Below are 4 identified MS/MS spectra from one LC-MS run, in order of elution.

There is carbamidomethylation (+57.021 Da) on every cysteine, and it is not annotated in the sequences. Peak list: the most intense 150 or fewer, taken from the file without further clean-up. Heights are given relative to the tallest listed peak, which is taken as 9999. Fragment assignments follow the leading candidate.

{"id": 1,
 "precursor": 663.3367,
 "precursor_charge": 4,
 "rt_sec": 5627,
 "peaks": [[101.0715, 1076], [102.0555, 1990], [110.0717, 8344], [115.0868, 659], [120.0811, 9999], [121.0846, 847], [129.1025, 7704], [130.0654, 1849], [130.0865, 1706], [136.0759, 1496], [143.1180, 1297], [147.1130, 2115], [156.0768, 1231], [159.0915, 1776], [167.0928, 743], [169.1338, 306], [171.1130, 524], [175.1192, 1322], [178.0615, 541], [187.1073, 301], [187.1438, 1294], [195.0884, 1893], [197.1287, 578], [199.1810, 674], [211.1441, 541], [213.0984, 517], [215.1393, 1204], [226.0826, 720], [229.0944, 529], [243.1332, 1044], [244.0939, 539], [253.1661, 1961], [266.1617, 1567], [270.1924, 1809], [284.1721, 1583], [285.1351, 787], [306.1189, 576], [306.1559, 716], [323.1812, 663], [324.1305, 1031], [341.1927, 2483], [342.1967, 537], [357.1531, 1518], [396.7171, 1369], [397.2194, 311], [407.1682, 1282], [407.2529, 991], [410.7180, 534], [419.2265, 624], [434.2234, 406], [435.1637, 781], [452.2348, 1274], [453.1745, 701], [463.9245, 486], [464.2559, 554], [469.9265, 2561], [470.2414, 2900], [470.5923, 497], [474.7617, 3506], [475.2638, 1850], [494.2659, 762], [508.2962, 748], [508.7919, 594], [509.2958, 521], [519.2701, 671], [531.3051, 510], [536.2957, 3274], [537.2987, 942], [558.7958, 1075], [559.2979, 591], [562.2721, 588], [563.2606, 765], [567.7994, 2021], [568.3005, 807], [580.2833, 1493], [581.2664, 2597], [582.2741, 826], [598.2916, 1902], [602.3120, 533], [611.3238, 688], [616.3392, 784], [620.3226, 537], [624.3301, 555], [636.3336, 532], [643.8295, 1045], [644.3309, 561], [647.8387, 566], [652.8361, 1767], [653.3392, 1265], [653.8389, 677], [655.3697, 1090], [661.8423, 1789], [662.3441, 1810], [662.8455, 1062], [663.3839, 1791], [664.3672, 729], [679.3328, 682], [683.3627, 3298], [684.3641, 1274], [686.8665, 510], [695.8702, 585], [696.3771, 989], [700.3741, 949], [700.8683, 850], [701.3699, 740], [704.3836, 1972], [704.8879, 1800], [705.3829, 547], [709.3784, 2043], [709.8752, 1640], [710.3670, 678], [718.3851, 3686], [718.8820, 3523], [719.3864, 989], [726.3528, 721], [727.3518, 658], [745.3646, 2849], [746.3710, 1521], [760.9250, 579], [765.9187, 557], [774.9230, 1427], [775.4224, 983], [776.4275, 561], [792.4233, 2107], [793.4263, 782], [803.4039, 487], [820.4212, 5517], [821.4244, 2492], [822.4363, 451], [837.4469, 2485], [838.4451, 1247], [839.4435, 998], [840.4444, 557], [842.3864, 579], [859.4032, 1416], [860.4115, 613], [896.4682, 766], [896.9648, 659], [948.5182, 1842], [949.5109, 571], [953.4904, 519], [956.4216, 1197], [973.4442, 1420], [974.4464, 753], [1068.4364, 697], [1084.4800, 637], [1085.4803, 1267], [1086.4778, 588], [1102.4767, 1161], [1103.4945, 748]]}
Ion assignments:
| m/z | ion |
|---|---|
| 120.0811 | imm(F) |
| 110.0717 | imm(H) |
| 129.1025 | y1-H2O |
| 820.4212 | b6 |
| 718.3851 | b11 2+ |
| 718.8820 | b11 2+ iso1 |
| 474.7617 | b7 2+ |
| 683.3627 | b5 |
| 536.2957 | b4 |
| 470.2414 | y4 |
| 745.3646 | y6 |
| 581.2664 | y5-NH3 |
| 821.4244 | b6 iso1 |
| 341.1927 | y3 |
| 147.1130 | y1 |
| 792.4233 | a6 |
| 709.3784 | b11-H2O 2+ |
| 567.7994 | b8 2+ |
| 102.0555 | imm(E) |
| 253.1661 | b2-NH3 |
| 598.2916 | y5 |
| 195.0884 | internal GH |
| 475.2638 | b7 2+ iso1 |
| 948.5182 | b7 |
| 270.1924 | b2 |
| 159.0915 | imm(W) |
| 652.8361 | b10-H2O 2+ |
| 130.0865 | y1-NH3 |
| 709.8752 | b11-H2O 2+ iso1 |
| 284.1721 | y2 |
| 266.1617 | y2-H2O |
| 746.3710 | y6 iso1 |
| 580.2833 | y5-H2O |
| 774.9230 | b12 2+ |
| 973.4442 | y8 |
| 859.4032 | y7 |
| 187.1438 | internal TI-CO |
| 684.3641 | b5 iso1 |
| 653.3392 | b10-H2O 2+ iso1 |
| 215.1393 | internal TI |
| 956.4216 | y8-NH3 |
| 1102.4767 | y9 |
| 655.3697 | a5 |
| 101.0715 | imm(Q) |
| 558.7958 | b8-H2O 2+ |
| 243.1332 | internal IE |
| 324.1305 | internal EGH |
| 407.2529 | b3 |
| 719.3864 | b11 2+ iso2 |
| 775.4224 | b12 2+ iso1 |
| 537.2987 | b4 iso1 |
| 121.0846 | imm(F) iso1 |
| 582.2741 | y5-NH3 iso1 |
| 568.3005 | b8 2+ iso1 |
| 285.1351 | internal FH |
| 793.4263 | a6 iso1 |
| 896.4682 | b14 2+ |
| 974.4464 | y8 iso1 |
| 508.2962 | a4 |
| 167.0928 | internal GH-CO |
| 226.0826 | internal EN-H2O |
| 611.3238 | b9 2+ |
| 653.8389 | b10-H2O 2+ iso2 |
| 519.2701 | b4-NH3 |
| 323.1812 | y3-H2O |
| 896.9648 | b14 2+ iso1 |
| 1084.4800 | y9-H2O |
| 860.4115 | y7 iso1 |
| 559.2979 | b8-H2O 2+ iso1 |
| 842.3864 | y7-NH3 |
| 197.1287 | internal TI-H2O |
| 306.1189 | internal EGH-H2O |
| 765.9187 | b12-H2O 2+ |
| 244.0939 | internal EN |
| 342.1967 | y3 iso1 |
| 410.7180 | b6 2+ |
| 602.3120 | b9-H2O 2+ |
| 229.0944 | internal NN |
| 509.2958 | a4 iso1 |
| 953.4904 | b15 2+ |
| 803.4039 | b6-NH3 |
Ranking:
- LRHEFHKWSTIIENNFQEGHK (confidence 99%)
Mass error: -0.9 ppm
Source protein: Interferon-induced GTP-binding protein Mx1 (MX1, P20591)
Residues: 407-427
Measured neutral mass: 2649.318 Da

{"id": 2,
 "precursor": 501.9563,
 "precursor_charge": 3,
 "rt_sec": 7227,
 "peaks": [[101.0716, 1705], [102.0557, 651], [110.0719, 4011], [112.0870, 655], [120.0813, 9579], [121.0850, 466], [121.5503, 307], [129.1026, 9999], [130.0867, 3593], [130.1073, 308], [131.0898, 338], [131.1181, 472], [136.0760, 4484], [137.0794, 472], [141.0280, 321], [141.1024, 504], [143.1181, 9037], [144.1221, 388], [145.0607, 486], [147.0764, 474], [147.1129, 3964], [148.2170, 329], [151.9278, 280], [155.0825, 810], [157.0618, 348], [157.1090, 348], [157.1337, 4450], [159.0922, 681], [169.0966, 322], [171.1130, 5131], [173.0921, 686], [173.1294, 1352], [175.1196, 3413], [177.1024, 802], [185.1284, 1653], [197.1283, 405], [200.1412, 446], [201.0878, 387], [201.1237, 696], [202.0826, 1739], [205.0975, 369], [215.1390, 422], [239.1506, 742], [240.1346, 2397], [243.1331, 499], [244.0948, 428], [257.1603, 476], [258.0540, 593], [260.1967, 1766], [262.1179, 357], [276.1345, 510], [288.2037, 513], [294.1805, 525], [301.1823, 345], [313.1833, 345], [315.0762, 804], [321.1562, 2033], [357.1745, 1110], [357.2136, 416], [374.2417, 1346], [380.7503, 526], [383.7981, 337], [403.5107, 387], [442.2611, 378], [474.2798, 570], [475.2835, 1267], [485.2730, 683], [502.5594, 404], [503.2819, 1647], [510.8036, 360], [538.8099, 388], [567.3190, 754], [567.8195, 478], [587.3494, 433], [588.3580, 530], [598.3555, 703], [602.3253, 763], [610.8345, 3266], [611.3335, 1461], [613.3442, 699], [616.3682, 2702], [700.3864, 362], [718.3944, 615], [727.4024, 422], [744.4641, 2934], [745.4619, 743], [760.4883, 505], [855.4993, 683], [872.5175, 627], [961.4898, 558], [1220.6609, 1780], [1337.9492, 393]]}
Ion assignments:
| m/z | ion |
|---|---|
| 129.1026 | y1-H2O |
| 120.0813 | imm(F) |
| 143.1181 | a2 |
| 171.1130 | b2 |
| 157.1337 | internal AI-CO |
| 147.1129 | y1 |
| 130.0867 | y1-NH3 |
| 610.8345 | y11 2+ |
| 744.4641 | y6 |
| 616.3682 | y5 |
| 1220.6609 | y11 |
| 260.1967 | y2 |
| 202.0826 | internal SGG |
| 101.0716 | imm(Q) |
| 185.1284 | internal AI |
| 611.3335 | y11 2+ iso1 |
| 173.1294 | internal IS-CO |
| 374.2417 | y3 |
| 357.1745 | internal LEN |
| 177.1024 | internal GF-CO |
| 602.3253 | y11-NH3 2+ |
| 567.3190 | y10 2+ |
| 745.4619 | y6 iso1 |
| 598.3555 | y5-H2O |
| 201.1237 | internal IS |
| 485.2730 | b6 |
| 855.4993 | y7-NH3 |
| 102.0557 | imm(E) |
| 872.5175 | y7 |
| 276.1345 | internal FQ |
| 243.1331 | internal LE |
| 145.0607 | internal SG |
| 567.8195 | y10 2+ iso1 |
| 257.1603 | internal QK |
| 121.0850 | imm(F) iso1 |
| 244.0948 | internal EN |
| 215.1390 | internal LE-CO |
| 357.2136 | y3-NH3 |
| 144.1221 | a2 iso1 |
| 538.8099 | y9 2+ |
| 205.0975 | internal GF |
| 262.1179 | internal GGF |
| 131.0898 | y1-NH3 iso1 |
| 130.1073 | y1-H2O iso1 |
Ranking:
- VAISGGFQKLENLK (confidence 99%)
Mass error: +0.9 ppm
Source protein: Baculoviral IAP repeat-containing protein 1 (NAIP, Q13075)
Residues: 1285-1298
Measured neutral mass: 1502.847 Da

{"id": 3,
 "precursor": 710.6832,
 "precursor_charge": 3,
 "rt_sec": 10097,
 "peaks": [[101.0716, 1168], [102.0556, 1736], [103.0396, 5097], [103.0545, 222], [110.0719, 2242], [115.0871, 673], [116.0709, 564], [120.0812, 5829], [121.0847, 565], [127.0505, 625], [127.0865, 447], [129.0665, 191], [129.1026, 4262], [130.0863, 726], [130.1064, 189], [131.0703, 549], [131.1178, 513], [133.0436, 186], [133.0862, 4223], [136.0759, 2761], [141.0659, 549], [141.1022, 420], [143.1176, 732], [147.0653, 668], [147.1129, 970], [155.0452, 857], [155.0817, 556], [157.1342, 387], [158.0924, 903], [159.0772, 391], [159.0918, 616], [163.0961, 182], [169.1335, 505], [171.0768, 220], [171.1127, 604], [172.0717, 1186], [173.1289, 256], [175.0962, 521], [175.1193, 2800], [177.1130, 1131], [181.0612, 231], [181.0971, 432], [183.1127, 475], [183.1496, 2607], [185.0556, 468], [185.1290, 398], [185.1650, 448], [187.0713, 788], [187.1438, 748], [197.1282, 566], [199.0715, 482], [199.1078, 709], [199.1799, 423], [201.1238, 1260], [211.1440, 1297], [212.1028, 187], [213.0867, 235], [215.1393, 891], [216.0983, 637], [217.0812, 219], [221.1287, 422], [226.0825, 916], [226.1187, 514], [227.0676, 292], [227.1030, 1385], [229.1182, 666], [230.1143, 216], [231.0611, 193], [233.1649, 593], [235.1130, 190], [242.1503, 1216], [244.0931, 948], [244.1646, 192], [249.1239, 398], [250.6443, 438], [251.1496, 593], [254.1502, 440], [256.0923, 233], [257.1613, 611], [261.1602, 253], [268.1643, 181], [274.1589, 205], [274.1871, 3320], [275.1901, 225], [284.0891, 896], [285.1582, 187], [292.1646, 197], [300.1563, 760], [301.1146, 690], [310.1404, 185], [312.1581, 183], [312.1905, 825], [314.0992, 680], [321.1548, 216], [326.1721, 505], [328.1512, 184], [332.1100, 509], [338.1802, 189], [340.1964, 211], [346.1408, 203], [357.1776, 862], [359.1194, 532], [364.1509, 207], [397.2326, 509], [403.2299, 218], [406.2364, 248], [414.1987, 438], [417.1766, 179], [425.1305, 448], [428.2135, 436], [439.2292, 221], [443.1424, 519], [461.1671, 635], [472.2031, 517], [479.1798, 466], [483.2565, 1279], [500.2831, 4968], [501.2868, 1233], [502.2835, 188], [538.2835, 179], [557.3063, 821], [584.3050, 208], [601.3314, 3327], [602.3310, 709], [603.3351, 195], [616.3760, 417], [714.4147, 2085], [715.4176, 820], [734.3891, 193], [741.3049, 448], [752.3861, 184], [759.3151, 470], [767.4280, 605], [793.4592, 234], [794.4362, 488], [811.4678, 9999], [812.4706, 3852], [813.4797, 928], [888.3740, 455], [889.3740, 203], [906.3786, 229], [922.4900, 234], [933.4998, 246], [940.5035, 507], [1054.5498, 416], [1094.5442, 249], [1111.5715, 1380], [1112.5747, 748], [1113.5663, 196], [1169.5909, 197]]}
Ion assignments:
| m/z | ion |
|---|---|
| 811.4678 | y7 |
| 120.0812 | imm(F) |
| 500.2831 | y4 |
| 812.4706 | y7 iso1 |
| 601.3314 | y5 |
| 274.1871 | y2 |
| 175.1193 | y1 |
| 714.4147 | y6 |
| 102.0556 | imm(E) |
| 1111.5715 | y10 |
| 483.2565 | y4-NH3 |
| 501.2868 | y4 iso1 |
| 101.0716 | imm(Q) |
| 813.4797 | y7 iso2 |
| 158.0924 | y1-NH3 |
| 357.1776 | internal DLQ |
| 312.1905 | internal PLT |
| 715.4176 | y6 iso1 |
| 187.0713 | b2 |
| 300.1563 | b3 |
| 1112.5747 | y10 iso1 |
| 602.3310 | y5 iso1 |
| 301.1146 | internal GNE |
| 314.0992 | internal DDT-H2O |
| 257.1613 | y2-NH3 |
| 121.0847 | imm(F) iso1 |
| 359.1194 | internal QDD |
| 472.2031 | internal DLQD |
| 332.1100 | internal DDT |
| 397.2326 | y7-H2O 2+ |
| 940.5035 | y8 |
| 326.1721 | internal PEV |
| 794.4362 | y7-NH3 |
| 759.3151 | b7 |
| 479.1798 | internal DDTF |
| 888.3740 | b8-H2O |
| 741.3049 | b7-H2O |
| 414.1987 | internal IGNE |
| 250.6443 | y4 2+ |
| 428.2135 | b4 |
| 1054.5498 | y9 |
| 159.0772 | a2 |
| 1094.5442 | y10-NH3 |
| 406.2364 | y7 2+ |
| 793.4592 | y7-H2O |
| 922.4900 | y8-H2O |
| 906.3786 | b8 |
| 275.1901 | y2 iso1 |
| 403.2299 | y3 |
| 584.3050 | y5-NH3 |
| 364.1509 | internal DTF |
| 889.3740 | b8-H2O iso1 |
| 346.1408 | internal DTF-H2O |
| 292.1646 | y5-H2O 2+ |
| 603.3351 | y5 iso2 |
| 285.1582 | internal IGN |
| 310.1404 | internal TPE-H2O |
| 328.1512 | internal TPE |
| 538.2835 | internal PLTPE |
Ranking:
- ADLQDDTFIGNEPLTPEVR (confidence 99%)
Mass error: +0.0 ppm
Source protein: Integrin alpha-L (ITGAL, P20701)
Residues: 382-400
Measured neutral mass: 2129.028 Da

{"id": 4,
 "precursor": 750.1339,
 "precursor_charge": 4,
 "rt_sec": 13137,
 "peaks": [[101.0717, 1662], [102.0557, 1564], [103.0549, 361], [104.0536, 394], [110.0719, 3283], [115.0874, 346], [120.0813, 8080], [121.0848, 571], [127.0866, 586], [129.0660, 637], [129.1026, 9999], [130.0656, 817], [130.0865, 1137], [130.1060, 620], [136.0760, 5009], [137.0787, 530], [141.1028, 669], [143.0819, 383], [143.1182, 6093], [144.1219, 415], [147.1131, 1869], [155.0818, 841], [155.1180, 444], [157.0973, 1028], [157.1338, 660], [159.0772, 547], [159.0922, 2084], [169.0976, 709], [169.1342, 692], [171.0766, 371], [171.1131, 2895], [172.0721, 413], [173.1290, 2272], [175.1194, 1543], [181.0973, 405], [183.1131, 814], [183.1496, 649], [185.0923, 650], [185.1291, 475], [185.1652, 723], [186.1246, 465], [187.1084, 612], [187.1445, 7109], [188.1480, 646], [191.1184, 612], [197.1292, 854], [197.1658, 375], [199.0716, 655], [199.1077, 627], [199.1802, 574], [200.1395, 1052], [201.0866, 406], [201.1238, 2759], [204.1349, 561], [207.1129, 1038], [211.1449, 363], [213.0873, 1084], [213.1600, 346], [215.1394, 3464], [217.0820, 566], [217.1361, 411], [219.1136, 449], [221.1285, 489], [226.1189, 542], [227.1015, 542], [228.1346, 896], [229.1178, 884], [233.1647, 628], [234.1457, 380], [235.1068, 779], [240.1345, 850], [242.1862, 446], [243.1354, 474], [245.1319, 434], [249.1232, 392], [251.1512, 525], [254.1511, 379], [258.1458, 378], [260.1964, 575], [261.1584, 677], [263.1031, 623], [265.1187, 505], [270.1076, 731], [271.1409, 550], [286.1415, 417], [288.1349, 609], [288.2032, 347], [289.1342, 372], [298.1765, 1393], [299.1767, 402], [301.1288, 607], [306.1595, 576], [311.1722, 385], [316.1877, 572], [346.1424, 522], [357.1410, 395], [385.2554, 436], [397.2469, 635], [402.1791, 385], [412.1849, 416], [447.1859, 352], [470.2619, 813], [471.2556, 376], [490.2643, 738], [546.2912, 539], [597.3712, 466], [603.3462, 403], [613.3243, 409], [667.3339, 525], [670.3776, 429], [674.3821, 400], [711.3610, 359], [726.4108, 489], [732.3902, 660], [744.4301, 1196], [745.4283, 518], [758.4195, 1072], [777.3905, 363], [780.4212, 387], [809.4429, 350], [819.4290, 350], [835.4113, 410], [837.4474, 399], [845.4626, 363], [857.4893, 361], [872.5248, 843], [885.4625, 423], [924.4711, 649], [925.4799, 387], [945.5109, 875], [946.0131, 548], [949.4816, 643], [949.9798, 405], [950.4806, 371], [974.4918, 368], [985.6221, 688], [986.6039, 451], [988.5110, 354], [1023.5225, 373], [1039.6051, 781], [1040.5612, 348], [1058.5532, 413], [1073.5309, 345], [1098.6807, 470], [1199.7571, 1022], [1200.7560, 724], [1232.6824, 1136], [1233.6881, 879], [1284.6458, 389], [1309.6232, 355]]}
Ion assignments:
| m/z | ion |
|---|---|
| 129.1026 | y1-H2O |
| 120.0813 | imm(F) |
| 187.1445 | a2 |
| 136.0760 | imm(Y) |
| 215.1394 | b2 |
| 110.0719 | imm(H) |
| 147.1131 | y1 |
| 102.0557 | imm(E) |
| 298.1765 | b3-H2O |
| 130.0865 | y1-NH3 |
| 197.1292 | b2-H2O |
| 270.1076 | internal GPD |
| 924.4711 | y8 |
| 188.1480 | a2 iso1 |
| 949.4816 | y16 2+ |
| 397.2469 | b4-H2O |
| 130.1060 | y1-H2O iso1 |
| 187.1084 | y2-NH3 |
| 316.1877 | b3 |
| 121.0848 | imm(F) iso1 |
| 204.1349 | y2 |
| 271.1409 | internal NVG |
| 546.2912 | y5 |
| 137.0787 | imm(Y) iso1 |
| 346.1424 | internal DMV |
| 186.1246 | y2-H2O |
| 949.9798 | y16 2+ iso1 |
| 299.1767 | b3-H2O iso1 |
| 674.3821 | y6 |
| 837.4474 | y7 |
| 357.1410 | internal SGPD |
| 104.0536 | imm(M) |
| 1284.6458 | y11 |
| 925.4799 | y8 iso1 |
| 471.2556 | internal KENV |
| 950.4806 | y16 2+ iso2 |
| 711.3610 | y12 2+ |
Ranking:
- TLTVVSGPDMVDLTFHNFVSYKENVGK (confidence 90%)
Mass error: +3.7 ppm
Source protein: 1-phosphatidylinositol 4,5-bisphosphate phosphodiesterase beta-2 (PLCB2, Q00722)
Residues: 98-124
Measured neutral mass: 2996.506 Da

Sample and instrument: organism=Homo sapiens. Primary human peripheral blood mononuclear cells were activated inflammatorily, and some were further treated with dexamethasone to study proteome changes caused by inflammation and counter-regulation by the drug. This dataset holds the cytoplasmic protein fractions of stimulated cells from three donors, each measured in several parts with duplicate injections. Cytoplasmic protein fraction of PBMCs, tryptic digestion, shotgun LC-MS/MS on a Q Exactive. Experimental condition: material: peripheral blood mononuclear cells; treatment: inflammatory stimulation; extract: cytoplasmic protein fraction; method: Q Exactive, shotgun LC-MS/MS. For digestion, trypsin was used. Acquired with HCD fragmentation.